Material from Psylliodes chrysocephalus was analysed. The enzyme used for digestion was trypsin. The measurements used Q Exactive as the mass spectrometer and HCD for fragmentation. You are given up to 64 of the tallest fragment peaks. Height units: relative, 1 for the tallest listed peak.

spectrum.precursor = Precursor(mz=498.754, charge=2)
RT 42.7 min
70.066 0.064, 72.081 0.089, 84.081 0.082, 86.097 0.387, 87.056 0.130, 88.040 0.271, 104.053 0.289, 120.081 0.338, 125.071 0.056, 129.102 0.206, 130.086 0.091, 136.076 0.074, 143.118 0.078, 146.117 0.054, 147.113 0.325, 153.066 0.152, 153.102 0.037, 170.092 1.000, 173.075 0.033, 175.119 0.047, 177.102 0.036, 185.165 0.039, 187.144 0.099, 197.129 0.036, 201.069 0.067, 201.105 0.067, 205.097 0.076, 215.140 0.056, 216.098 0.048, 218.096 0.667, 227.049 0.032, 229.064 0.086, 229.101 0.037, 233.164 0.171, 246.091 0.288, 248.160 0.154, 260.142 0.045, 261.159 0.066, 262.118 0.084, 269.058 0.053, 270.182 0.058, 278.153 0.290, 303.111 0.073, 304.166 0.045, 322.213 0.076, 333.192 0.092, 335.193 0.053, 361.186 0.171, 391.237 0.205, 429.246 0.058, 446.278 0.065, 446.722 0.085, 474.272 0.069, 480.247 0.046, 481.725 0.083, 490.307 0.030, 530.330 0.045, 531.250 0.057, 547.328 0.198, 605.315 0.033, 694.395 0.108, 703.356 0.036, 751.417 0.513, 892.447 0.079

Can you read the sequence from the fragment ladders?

A neutral mass of 995.493 Da follows from the precursor at m/z 498.754 with charge 2+.

y ions, from the C-terminus, starting at water plus a proton (19.018):
y1 147.113: +128.095 = K
y2 278.153: +131.040 = M
y3 391.237: +113.084 = L/I
y4 490.307: +99.070 = V
y5 547.328: +57.021 = G
y6 694.395: +147.067 = F
y7 751.417: +57.022 = G
Remaining mass between the last y ion and MH+: 245.08 = a gap that may be M + N (this step gives no order)

The b series goes from the N-terminus, and its starting value is a proton (1.007):
b2 246.091: +245.084 = a gap that may be M + N (this step gives no order)
b3 303.111: +57.020 = G

Putting the steps together: <245.084>GFGVLMK. This is not a full sequence. Each L may be isoleucine.

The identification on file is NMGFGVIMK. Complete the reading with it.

Gap 245.084 -> NM (245.083)
Its calculated mass is 995.493 Da, and the precursor gives 995.493.

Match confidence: very strong
Matched peaks: 72.081 (immonium V), 84.081 (immonium K-NH3), 86.097 (immonium L/I), 87.056 (a1), 104.053 (immonium M), 120.081 (immonium F), 129.102 (y1-H2O), 130.086 (y1-NH3), 147.113 (y1), 177.102 (int(GF-CO)), 205.097 (int(GF)), 218.096 (a2), 229.064 (b2-NH3), 246.091 (b2), 260.142 (y2-H2O), 262.118 (int(GFG)), 270.182 (int(GVI)), 278.153 (y2), 303.111 (b3), 304.166 (int(FGV)), 361.186 (int(GFGV)), 391.237 (y3), 490.307 (y4), 547.328 (y5), 694.395 (y6), 751.417 (y7)